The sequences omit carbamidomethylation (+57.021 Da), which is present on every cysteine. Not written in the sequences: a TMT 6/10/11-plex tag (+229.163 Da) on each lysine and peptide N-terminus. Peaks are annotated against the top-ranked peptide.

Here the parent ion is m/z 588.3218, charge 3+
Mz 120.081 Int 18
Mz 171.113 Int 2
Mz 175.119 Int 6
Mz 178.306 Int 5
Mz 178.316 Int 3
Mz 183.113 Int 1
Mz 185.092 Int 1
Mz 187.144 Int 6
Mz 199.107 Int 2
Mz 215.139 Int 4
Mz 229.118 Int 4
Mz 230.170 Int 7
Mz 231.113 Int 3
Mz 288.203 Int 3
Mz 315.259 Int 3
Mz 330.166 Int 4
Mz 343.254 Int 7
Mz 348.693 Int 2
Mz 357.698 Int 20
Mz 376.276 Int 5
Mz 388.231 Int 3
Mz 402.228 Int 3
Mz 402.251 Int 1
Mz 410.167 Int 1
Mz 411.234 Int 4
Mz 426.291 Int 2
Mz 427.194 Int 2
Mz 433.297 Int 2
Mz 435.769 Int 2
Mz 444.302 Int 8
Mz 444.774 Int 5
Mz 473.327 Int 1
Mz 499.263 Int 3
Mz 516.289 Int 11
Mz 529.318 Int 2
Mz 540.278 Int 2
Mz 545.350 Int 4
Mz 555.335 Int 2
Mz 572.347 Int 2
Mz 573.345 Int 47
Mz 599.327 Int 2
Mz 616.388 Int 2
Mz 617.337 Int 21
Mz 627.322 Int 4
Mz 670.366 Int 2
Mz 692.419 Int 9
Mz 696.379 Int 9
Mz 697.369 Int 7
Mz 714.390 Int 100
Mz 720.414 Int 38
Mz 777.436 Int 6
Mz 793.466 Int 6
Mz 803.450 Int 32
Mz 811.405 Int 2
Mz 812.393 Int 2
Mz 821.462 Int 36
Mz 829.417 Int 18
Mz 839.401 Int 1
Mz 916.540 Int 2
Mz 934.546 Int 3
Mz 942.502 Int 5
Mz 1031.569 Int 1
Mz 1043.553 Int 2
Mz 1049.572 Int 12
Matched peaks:
120.081,F immonium
171.113,int PT-CO
175.119,y1
187.144,int TL-CO
199.107,int PT
215.139,int TL
229.118,int LD
230.170,whole tag
288.203,y2
315.259,a1
330.166,int TLD
343.254,b1
348.693,y6-H2O^2
357.698,y6^2
426.291,b2-H2O
427.194,int PTNN
444.302,b2
499.263,y4-NH3
516.289,y4
540.278,int PTNNL
545.350,a3
555.335,b3-H2O
573.345,b3
599.327,y5-H2O
617.337,y5
692.419,a4
696.379,y6-H2O
697.369,y6-NH3
714.390,y6
720.414,b4
793.466,a5
803.450,b5-H2O
811.405,y7-H2O
812.393,y7-NH3
821.462,b5
829.417,y7
916.540,b6-H2O
934.546,b6
942.502,y8
1031.569,b7-H2O
1043.553,y9
1049.572,b7
Suggested sequence: LTEFTLDPTNNLR
Assignment confidence: 99%
PTMs: only the fixed ones; Elemental formula: C75[13C]4H128N19[15N]O25; Calculated mass: 1761.9464 Da; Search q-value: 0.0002; Precursor neutral mass: 1761.944 Da

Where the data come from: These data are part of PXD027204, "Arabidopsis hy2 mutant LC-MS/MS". Sample origin: Arabidopsis thaliana. The sample: strain: Col-4; material: seedlings; genotype: wild type; medium: half-strength Murashige and Skoog, 1% sucrose, agar; fraction: 5. Protease for the digest: trypsin. These are HCD spectra acquired on Orbitrap Fusion Lumos.